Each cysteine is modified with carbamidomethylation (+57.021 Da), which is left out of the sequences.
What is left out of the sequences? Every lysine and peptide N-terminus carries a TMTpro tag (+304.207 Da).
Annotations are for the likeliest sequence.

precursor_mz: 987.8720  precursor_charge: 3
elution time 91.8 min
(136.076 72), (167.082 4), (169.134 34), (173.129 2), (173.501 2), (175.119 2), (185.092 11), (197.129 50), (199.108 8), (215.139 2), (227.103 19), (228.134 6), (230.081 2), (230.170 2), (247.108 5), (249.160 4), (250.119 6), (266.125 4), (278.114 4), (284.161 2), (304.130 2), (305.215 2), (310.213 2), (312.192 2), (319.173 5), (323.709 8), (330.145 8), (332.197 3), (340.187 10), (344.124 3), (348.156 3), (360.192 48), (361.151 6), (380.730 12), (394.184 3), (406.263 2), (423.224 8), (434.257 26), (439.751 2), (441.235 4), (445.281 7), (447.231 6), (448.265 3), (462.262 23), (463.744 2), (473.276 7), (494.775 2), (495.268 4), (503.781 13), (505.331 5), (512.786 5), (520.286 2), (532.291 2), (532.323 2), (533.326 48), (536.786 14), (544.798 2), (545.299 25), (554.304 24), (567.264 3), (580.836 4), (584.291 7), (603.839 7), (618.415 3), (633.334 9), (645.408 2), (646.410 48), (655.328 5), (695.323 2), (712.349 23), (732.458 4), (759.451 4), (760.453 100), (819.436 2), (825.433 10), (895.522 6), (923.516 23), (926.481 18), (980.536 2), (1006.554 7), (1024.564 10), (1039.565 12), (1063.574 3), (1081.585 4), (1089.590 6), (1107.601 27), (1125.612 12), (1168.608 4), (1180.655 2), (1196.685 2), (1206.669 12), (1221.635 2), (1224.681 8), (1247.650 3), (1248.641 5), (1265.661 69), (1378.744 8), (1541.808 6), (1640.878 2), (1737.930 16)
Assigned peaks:
760.453 b4
136.076 imm. Y
1265.661 y12
197.129 int(VP)
533.326 b2
360.192 int(PVY)
646.410 b3
169.134 int(VP-CO)
1107.601 b7-H2O
434.257 b1
712.349 y7
923.516 b5
227.103 int(PE)
926.481 y9
1737.930 y16
1206.669 b8-H2O
1039.565 y10
1125.612 b7
340.187 int(LPE)
1024.564 b6
825.433 y8
633.334 y12++
1224.681 b8
1378.744 y13
199.108 int(PE-CO)
1006.554 b6-H2O
584.291 y5
473.276 int(PVYL)
228.134 int(LN)
1541.808 y14
250.119 int(NY-CO)
895.522 a5
447.231 y4
505.331 a2
655.328 y6
1248.641 y12-NH3
319.173 y3
441.235 int(PEIT)
1168.608 y11
278.114 int(NY)
266.125 int(HQ)
732.458 a4
618.415 a3
1247.650 y12-H2O
394.184 int(GAHQ)
567.264 y5-NH3
406.263 a1
695.323 y7-NH3
305.215 cleaved tag
175.119 y1
215.139 int(IT)
1196.685 a8
1640.878 y15
463.744 y9++
520.286 y10++
First choice: EVLNYTTVPVYLPEITIGAHQGSR (0.99)
Formula: C128[13C]7H214N32[15N]2O40; Calculated monoisotopic mass: 2960.5932 Da; Precursor mass error: +0.3 ppm; Intensity explained: 77%; Bonds covered: 22 of 23

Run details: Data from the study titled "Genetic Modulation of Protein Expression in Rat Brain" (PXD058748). Sample source (organism): Rattus norvegicus. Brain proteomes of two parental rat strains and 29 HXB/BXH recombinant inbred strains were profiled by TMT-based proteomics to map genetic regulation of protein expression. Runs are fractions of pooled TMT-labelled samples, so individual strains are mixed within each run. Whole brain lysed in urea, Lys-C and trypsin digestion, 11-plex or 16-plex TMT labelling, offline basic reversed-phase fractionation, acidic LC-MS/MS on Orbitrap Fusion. The sample: material: whole brain. Cleaved with trypsin. How were the spectra acquired? On Orbitrap Fusion, using HCD.